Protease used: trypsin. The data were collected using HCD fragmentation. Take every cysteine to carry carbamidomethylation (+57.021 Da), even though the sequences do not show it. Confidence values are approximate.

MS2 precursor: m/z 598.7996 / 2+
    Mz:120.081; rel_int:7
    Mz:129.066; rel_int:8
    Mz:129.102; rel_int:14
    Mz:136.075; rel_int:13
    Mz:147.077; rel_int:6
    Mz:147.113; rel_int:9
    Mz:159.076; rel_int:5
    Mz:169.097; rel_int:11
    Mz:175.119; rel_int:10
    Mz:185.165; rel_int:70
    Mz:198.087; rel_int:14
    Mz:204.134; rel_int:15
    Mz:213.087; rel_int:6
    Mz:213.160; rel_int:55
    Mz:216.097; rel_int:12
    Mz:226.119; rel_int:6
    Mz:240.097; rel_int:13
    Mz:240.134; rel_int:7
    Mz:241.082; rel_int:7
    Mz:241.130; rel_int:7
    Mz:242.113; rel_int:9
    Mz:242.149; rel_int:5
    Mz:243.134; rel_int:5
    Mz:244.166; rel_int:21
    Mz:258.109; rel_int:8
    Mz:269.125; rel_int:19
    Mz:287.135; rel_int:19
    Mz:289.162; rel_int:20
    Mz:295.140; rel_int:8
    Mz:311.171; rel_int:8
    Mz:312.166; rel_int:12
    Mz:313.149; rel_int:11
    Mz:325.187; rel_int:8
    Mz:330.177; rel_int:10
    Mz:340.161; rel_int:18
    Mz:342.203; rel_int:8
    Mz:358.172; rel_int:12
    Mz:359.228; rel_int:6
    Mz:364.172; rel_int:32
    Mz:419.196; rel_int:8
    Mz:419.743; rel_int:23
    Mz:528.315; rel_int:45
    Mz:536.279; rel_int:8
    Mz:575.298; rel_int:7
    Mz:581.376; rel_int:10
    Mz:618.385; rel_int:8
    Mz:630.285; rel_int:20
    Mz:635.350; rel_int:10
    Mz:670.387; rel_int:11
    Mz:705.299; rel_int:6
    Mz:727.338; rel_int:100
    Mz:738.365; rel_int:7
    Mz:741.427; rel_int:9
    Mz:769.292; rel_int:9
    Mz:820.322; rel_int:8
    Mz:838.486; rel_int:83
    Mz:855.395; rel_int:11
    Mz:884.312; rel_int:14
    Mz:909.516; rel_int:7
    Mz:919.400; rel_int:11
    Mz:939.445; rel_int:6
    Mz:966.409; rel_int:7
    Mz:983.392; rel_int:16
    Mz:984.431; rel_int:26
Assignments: y1 +R = 175.12 | y2 +N = 289.16 | y5 +PED = 630.29 | y6 +P = 727.34 | y6(2+) = 364.17 | y7 +Q = 855.40 | y8 +E = 984.43 | b2 +VL = 213.16 | b3 +E = 342.20 | y7-H2O(2+) = 419.20 | a2 = 185.17
ID: VLEQPPEDNR
Est. probability: 99%
Alternatives: none
Elemental formula: C50H81N15O19; Theoretical neutral mass: 1195.5833 Da; Error: +1.1 ppm; Backbone bonds with an ion: 6 of 9; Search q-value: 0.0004; Source protein: Vinculin (Vinc, A0A2B4SY67); Protein positions: 798-807; Specificity: one end was not made by the enzyme